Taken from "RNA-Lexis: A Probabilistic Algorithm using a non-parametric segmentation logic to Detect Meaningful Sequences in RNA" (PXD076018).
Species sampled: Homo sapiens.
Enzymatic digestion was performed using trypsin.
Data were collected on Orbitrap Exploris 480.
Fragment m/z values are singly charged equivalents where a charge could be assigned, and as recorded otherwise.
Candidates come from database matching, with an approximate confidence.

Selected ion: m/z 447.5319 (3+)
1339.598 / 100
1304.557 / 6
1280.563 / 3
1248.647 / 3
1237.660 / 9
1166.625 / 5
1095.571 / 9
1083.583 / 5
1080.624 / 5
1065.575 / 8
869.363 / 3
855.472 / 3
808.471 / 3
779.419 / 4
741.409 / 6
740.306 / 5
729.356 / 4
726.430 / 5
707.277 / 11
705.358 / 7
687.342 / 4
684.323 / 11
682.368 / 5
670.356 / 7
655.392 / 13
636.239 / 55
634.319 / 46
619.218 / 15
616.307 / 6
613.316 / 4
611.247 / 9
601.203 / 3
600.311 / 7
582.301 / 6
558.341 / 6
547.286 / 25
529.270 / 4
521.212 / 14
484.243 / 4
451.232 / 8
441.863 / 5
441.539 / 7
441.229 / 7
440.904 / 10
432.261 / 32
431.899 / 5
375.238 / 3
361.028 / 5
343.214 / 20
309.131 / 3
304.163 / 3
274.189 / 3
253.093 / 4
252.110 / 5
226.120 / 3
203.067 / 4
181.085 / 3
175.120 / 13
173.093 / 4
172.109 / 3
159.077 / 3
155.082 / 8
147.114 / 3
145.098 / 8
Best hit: HN(+0.98)GPNDASDGTVR
P(correct): 50%
Next best: HNGPN(+0.98)DASDGTVR, probability 50%
The site of the modification is ambiguous.
Organism: Homo sapiens
Fragment ions, assuming the first:
y(1)	175.120
b(2)	253.093
y(2)	274.189
y(3)	375.238
y(4)	432.261
parent-NH3^3	441.863
b(5)	521.212
y(5)-H2O	529.270
y(5)	547.286
y(6)-H2O	616.307
b(6)-NH3	619.218
y(6)	634.319
b(6)	636.239
y(7)-H2O	687.342
y(7)	705.358
b(7)	707.277